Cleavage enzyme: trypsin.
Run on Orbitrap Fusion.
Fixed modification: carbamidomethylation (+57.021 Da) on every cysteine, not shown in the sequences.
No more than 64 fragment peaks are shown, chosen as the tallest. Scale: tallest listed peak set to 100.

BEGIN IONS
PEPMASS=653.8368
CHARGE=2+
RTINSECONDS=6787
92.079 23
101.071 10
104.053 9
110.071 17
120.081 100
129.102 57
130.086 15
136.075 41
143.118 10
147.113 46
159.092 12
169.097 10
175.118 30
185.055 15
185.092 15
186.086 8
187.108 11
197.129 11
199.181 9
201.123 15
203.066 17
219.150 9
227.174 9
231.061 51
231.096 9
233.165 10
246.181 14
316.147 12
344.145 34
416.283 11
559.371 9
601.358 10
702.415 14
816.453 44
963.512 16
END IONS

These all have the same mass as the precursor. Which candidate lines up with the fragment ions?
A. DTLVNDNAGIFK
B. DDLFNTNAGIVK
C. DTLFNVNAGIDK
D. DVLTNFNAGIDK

B, that is, DDLFNTNAGIVK. Matched b and y ions: 1 for A, 9 for B, 1 for C and 1 for D.

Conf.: very strong, 99%
Explained peaks: y1 147.113 | y2 246.181 | y4 416.283 | y6 601.358 | y7 702.415 | y8 816.453 | y9 963.512 | b2 231.061 | b3 344.145 | y1-H2O 129.102 | y1-NH3 130.086 | a2 203.066 | a3 316.147 | internal-NA 186.086 | Imm-F 120.081